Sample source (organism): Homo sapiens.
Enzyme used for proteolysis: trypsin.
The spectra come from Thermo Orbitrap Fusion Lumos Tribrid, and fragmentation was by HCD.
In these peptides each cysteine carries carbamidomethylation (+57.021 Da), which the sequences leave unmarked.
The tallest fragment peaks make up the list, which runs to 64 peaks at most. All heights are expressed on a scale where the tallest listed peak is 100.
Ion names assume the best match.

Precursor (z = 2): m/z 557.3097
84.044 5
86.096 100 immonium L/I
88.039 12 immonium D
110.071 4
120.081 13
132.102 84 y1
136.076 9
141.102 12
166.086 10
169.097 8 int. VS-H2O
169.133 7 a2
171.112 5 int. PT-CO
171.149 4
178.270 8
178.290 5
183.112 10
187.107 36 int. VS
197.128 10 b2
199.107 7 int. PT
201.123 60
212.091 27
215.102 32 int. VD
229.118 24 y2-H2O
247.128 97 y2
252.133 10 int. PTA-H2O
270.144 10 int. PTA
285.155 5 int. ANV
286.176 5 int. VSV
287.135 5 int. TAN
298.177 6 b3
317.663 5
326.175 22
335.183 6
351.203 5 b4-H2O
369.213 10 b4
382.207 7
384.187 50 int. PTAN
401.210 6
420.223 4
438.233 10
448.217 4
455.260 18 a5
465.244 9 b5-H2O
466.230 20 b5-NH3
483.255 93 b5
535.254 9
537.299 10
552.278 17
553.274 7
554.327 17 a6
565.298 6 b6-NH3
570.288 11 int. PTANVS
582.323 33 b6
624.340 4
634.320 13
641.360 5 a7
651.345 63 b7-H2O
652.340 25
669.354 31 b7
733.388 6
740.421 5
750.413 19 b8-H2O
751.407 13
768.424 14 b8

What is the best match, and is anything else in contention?
* VPTANVSVVDL [firm, 99%]

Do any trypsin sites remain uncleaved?
No missed cleavages.

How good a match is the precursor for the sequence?
Compared with the calculated m/z (557.3111), the error amounts to -2.6 ppm.